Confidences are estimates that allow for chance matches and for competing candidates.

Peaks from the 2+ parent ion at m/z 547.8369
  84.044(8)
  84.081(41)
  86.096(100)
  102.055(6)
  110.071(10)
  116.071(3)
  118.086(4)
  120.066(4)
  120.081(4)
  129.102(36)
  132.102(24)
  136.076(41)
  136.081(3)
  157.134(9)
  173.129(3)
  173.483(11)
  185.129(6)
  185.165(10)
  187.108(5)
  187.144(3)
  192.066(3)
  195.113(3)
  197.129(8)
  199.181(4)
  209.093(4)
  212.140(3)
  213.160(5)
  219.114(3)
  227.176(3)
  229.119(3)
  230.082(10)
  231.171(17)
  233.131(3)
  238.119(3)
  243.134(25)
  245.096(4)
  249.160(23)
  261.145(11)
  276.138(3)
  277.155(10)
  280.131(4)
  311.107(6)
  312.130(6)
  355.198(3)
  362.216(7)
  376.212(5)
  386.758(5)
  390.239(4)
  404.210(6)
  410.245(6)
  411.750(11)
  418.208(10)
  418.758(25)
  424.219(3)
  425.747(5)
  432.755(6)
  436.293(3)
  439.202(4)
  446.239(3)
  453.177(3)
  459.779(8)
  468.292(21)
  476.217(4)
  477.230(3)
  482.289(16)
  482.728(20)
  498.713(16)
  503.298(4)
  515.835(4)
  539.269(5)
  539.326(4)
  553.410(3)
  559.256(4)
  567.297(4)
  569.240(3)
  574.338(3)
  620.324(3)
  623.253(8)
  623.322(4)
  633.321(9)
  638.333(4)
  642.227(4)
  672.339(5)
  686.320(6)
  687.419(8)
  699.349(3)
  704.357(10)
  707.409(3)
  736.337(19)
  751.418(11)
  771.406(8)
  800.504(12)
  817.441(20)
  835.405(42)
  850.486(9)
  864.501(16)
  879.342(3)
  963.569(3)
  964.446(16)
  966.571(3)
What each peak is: imm K-NH3 84.081, imm L/I 86.096, y_1 132.102, imm Y 136.076, b_2-CH4SO 212.140, y_2-H2O 213.160, y_2 231.171, b_2 276.138, b_6²⁺ 376.212, b_7²⁺ 432.755, b_3 439.202, b_8²⁺ 482.289, b_4-CH4SO 503.298, precursor-CH4SO²⁺ 515.835, precursor-NH3²⁺ 539.326, b_4 567.297, b_5-CH4SO 574.338, b_5-H2O 620.324, b_5 638.333, b_6-CH4SO 687.419, b_6 751.418, b_7-CH4SO 800.504, b_7 864.501, b_8 963.569, y_8 966.571
Leading candidate: KM[+15.9949]YKAIIVI
Chance of being right: 99%
Not ruled out: -
Mods: oxidation on M2 | Elemental formula: C52H91N11O12S | Calculated monoisotopic mass: 1093.6569 Da | Share of listed intensity explained: 36% | Bonds covered: 8 of 8 | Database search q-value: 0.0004 | Protein's organism: Homo sapiens | Precursor neutral mass: 1093.659 Da | Order not shown by the fragments: none

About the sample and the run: Species: Homo sapiens. Recorded for this sample: run type: fraction series; strain: SK-N-MC expressing HLA-A*02:01; material: cells; health: Ewing sarcoma; treatment: interferon gamma; dose: 100 IU/mL; time: 24 h; extract: HLA class I peptides (bb7.2 immunoprecipitation); fraction: 6. The samples were not digested with a protease. Data were collected with HCD fragmentation on Orbitrap Fusion.